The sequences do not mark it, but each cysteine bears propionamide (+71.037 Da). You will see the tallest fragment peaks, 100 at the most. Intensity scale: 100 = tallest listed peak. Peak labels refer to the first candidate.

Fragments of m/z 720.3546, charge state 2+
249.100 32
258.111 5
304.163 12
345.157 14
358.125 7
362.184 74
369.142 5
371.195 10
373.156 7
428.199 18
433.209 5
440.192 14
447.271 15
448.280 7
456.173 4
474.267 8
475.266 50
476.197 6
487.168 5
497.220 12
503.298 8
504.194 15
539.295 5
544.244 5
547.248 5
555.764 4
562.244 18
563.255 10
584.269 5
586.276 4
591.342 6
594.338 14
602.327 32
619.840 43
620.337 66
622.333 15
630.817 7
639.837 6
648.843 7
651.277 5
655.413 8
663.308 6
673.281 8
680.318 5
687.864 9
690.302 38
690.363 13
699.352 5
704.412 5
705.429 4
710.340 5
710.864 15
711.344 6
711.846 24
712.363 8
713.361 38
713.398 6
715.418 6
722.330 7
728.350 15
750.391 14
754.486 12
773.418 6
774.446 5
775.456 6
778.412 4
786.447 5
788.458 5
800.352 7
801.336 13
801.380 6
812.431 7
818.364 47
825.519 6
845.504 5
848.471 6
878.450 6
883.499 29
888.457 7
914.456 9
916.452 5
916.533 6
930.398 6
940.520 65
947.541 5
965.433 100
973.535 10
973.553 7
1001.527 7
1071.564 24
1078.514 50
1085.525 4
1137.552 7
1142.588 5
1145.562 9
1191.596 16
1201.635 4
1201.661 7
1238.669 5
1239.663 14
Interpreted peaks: 304.16 y2; 433.21 y3; 562.24 y4; 690.30 y5; 818.36 y6; 965.43 y7; 1078.51 y8; 1191.60 y9; 249.10 b2; 362.18 b3; 475.27 b4; 622.33 b5; 750.39 b6; 878.45 b7; 544.24 y4-H2O; 673.28 y5-NH3; 800.35 y6-H2O; 801.34 y6-NH3; 345.16 b3-NH3; 447.27 a4; 594.34 a5; 711.34 prec-H2O²⁺; 711.85 prec-NH3²⁺
Assignment: (pyro)-QHLLFQQEEER (confident)
Calculated monoisotopic mass: 1438.6841 Da
Cleavages seen: 8 of 10
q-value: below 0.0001

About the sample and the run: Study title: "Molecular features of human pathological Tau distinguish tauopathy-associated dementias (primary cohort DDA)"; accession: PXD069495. Sample organism: Homo sapiens. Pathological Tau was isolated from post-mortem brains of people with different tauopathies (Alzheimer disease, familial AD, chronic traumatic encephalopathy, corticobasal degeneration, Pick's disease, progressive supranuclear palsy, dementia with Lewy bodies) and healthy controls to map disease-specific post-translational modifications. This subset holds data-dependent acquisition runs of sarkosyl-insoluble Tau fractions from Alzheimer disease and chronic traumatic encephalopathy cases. Sample details: material: cerebral cortex; clinical group: chronic traumatic encephalopathy; extract: sarkosyl-insoluble fraction. The proteins had been digested by trypsin. Acquired on timsTOF Pro.